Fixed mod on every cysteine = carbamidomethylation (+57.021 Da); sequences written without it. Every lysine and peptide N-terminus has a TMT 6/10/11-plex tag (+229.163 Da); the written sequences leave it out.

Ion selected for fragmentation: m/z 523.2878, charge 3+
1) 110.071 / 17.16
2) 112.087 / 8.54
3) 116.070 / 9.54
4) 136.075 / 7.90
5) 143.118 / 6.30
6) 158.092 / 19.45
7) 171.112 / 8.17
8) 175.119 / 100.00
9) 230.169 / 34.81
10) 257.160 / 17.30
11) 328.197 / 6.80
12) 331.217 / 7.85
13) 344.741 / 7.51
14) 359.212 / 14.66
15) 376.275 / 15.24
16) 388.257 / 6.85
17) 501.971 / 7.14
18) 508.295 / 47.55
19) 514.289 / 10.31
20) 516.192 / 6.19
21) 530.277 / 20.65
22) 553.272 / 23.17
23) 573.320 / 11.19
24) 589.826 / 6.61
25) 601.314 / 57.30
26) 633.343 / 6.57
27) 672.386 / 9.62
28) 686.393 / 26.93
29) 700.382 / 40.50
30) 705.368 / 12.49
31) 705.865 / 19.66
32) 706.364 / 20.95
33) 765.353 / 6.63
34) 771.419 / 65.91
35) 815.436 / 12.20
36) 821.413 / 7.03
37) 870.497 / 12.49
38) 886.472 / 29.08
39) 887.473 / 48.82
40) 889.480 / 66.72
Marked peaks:
112.087 → R-17 immonium
136.075 → Y immonium
158.092 → y1-17
175.119 → y1
230.169 → cleaved tag
508.295 → b5^2
553.272 → y4
589.826 → b6^2
633.343 → b7^2
765.353 → y6
Hits:
1. KESPDYSQR, high, 99%
Modified residues: only the fixed ones
Calculated monoisotopic mass: 1566.8408 Da
Cleavages seen: 5 of 8
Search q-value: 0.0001
Species: Mus musculus
Measured neutral mass: 1566.842 Da

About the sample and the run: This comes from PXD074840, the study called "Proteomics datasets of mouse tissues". Source species: Mus musculus. Experimental condition: strain: C57BL/6N; sex: male and female mixed in TMT set. The protease here was trypsin. The mass spectrometer used was Orbitrap Exploris 240, with HCD as the fragmentation method.